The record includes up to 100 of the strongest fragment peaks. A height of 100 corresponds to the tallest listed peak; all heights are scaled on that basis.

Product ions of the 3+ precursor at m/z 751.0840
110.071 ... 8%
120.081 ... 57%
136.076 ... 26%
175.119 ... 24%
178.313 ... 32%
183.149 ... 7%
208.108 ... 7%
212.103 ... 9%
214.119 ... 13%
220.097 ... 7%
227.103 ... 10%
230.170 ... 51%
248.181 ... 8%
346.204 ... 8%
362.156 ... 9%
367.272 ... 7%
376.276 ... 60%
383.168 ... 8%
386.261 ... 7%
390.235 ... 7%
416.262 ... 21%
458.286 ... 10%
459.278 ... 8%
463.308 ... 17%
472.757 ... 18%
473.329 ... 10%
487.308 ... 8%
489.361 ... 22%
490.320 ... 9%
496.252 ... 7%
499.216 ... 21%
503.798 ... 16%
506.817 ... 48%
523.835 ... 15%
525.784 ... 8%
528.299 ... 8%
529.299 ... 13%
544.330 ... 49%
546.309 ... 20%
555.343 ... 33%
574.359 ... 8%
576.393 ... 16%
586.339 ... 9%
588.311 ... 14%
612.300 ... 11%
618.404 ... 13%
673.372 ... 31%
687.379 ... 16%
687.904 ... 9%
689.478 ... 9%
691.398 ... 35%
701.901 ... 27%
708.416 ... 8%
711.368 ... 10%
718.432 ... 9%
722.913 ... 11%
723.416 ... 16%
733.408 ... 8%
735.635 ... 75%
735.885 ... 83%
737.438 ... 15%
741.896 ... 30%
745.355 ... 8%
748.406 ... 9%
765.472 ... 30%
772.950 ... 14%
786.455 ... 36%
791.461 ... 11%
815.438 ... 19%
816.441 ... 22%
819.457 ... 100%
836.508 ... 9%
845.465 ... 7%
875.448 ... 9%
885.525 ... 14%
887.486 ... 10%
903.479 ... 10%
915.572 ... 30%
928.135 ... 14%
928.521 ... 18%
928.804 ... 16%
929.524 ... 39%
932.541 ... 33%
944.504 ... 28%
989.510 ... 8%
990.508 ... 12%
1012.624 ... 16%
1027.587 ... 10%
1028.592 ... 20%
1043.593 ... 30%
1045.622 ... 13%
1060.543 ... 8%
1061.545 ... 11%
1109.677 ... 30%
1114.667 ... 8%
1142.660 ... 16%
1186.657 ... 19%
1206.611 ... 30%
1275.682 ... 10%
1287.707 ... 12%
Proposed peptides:
  (tmt)-QTSPPFGLEAGTAFELK(tmt), high
Modified residues: a TMT 6/10/11-plex tag on the N-terminus and a TMT 6/10/11-plex tag on K17
Molecular formula: C98[13C]8H165N21[15N]2O30
Intensity explained: 16%
Bonds covered: 9 of 16
From protein: PYK10-binding protein 2 (PBP2, O04313)
Residues: 251-267
Neutral mass: 2250.230 Da
Order not shown by the fragments: Q1-T2, P4-F6, L8-T12
Ion assignments: 376.276 = y(1), 120.081 = immonium F, 230.170 = tag ion, 765.472 = y(4), 944.504 = b(7), 489.361 = y(2), 546.309 = b(3), 618.404 = y(3), 887.486 = b(6), 836.508 = y(5), 528.299 = b(3)-H2O, 459.278 = b(2)

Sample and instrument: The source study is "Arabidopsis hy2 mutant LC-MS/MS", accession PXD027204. organism=Arabidopsis thaliana. Conditions of this sample: strain: Col-4; material: seedlings; genotype: wild type; medium: half-strength Murashige and Skoog, 1% sucrose, agar; fraction: 5. Protease used: trypsin. Mass spectrometer Orbitrap Fusion Lumos, fragmentation HCD.